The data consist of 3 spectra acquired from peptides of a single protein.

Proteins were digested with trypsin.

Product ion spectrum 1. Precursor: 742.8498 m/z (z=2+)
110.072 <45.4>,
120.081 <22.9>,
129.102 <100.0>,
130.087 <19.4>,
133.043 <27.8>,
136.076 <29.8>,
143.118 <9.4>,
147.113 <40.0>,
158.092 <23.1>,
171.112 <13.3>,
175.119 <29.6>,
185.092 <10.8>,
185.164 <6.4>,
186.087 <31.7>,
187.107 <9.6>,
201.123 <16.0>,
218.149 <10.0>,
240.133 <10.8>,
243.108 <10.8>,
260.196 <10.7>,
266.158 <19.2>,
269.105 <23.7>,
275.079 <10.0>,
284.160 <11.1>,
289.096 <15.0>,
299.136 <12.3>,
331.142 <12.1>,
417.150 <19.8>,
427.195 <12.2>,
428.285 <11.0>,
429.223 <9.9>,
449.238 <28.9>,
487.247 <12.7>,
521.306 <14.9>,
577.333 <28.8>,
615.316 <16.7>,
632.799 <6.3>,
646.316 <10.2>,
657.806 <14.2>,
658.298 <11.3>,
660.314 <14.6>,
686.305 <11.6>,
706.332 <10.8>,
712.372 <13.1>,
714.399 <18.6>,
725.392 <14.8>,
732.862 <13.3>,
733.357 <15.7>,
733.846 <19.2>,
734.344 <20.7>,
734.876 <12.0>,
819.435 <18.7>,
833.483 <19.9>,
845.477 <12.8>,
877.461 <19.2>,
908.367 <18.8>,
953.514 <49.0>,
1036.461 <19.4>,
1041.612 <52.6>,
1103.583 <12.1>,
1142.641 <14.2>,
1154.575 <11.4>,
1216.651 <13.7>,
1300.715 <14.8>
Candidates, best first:
1. LGC(+57.02)NYYHKPSVF - high
Fragment assignments: 110.072 imm H, 120.081 imm F, 133.043 imm C(cam), 136.076 imm Y, 143.118 a2, 171.112 b2, 284.160 internal-PSV, 331.142 b3, 429.223 internal-YHK, 449.238 y4, 577.333 y5, 657.806 y10(2+), 660.314 b11(2+), 686.305 y11(2+), 714.399 y6, 733.846 prec-H2O(2+), 734.344 prec-NH3(2+), 877.461 y7, 908.367 b7, 1036.461 b8, 1154.575 y9

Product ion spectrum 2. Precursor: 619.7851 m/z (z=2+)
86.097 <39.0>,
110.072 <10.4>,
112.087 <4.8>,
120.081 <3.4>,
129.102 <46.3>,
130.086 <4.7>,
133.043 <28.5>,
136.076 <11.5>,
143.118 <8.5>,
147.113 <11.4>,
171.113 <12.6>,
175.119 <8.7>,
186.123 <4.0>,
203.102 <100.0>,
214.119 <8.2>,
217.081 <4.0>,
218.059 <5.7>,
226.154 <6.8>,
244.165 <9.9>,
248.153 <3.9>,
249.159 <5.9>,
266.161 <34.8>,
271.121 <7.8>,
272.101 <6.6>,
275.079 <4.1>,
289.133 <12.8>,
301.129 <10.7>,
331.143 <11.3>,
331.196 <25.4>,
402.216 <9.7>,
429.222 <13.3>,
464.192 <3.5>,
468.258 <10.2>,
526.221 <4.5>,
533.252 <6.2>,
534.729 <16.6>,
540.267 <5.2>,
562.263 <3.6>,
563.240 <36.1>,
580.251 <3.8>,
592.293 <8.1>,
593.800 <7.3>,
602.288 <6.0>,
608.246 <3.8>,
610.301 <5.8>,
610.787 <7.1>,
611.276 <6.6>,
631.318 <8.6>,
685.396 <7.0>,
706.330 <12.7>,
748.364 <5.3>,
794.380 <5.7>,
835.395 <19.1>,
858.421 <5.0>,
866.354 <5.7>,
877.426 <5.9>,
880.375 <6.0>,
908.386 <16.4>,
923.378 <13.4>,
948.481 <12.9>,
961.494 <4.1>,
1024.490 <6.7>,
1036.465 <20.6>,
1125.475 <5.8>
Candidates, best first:
1. LGC(+57.02)NYYHKPS - high
Fragment assignments: 86.097 imm L/I, 110.072 imm H, 133.043 imm C(cam), 136.076 imm Y, 143.118 a2, 171.113 b2, 203.102 y2, 218.059 internal-GC(+57.02), 226.154 internal-KP, 266.161 internal-HK, 275.079 internal-C(+57.02)N, 301.129 internal-YH, 331.143 b3, 331.196 y3, 429.222 internal-YHK, 464.192 internal-YYH, 468.258 y4, 526.221 y8-NH3(2+), 534.729 y8(2+), 563.240 y9(2+), 580.251 a5, 608.246 b5, 611.276 prec-NH3(2+), 631.318 y5, 794.380 y6, 1036.465 b8, 1125.475 y9

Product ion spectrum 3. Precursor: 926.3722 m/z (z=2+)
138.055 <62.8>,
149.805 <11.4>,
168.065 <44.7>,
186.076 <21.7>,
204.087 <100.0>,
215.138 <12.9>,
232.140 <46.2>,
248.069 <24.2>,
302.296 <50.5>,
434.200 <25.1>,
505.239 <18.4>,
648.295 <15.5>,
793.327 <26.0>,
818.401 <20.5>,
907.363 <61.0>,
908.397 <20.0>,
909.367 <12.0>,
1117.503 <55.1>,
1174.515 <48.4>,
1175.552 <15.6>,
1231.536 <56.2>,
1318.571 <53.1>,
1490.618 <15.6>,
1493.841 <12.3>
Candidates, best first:
1. SC(+57.02)NGDSGGPLNC(+57.02)QASDGR - high
Fragment assignments: 232.140 y2, 248.069 b2, 434.200 y4, 505.239 y5, 793.327 y7, 907.363 y8, 1117.503 y10, 1174.515 y11, 1231.536 y12, 1318.571 y13, 1490.618 y15

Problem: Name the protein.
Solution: Chymotrypsin-like elastase family member 2A (CELA2A, P08217, Homo sapiens).

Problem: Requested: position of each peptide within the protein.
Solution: SCNGDSGGPLNCQASDGR (211-228), LGCNYYHKPS (241-250), LGCNYYHKPSVF (241-252).

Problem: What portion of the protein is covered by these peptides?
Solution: Coverage: 30 of 269 residues, 11%.